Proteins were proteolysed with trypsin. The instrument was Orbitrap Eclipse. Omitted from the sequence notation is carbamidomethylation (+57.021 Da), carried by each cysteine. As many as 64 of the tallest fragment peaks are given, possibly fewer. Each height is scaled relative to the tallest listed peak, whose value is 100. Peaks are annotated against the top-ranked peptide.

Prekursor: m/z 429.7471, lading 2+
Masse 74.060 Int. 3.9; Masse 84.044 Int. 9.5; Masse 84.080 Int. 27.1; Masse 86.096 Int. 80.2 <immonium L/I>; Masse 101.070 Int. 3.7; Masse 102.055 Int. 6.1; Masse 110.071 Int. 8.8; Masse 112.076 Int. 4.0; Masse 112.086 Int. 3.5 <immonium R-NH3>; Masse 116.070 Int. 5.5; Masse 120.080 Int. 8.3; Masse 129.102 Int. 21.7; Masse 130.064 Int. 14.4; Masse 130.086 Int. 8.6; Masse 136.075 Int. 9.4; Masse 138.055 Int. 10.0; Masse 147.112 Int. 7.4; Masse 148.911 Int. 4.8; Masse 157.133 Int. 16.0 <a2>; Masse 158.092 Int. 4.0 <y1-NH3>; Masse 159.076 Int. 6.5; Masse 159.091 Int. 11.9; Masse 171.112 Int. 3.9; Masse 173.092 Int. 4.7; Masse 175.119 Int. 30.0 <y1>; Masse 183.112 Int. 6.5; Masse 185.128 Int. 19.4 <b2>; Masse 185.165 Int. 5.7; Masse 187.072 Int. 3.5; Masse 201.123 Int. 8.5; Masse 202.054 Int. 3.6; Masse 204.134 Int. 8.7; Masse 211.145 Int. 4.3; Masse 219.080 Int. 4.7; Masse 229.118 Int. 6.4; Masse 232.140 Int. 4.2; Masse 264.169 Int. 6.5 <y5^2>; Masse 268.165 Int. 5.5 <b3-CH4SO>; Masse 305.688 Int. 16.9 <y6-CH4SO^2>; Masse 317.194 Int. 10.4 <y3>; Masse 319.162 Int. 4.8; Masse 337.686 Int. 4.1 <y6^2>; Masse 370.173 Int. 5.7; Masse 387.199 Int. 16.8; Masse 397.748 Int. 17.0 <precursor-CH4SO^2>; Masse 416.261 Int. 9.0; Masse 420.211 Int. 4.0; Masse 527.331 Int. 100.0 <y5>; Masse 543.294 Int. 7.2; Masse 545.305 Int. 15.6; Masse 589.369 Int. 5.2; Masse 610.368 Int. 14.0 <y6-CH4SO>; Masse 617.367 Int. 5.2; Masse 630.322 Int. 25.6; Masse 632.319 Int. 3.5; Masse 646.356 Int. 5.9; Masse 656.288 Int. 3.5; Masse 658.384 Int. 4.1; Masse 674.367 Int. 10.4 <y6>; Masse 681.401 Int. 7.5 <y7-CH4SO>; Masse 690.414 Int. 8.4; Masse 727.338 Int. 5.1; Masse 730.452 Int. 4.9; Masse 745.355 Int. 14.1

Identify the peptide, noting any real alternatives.
LAM[+15.9949]PLAAR, high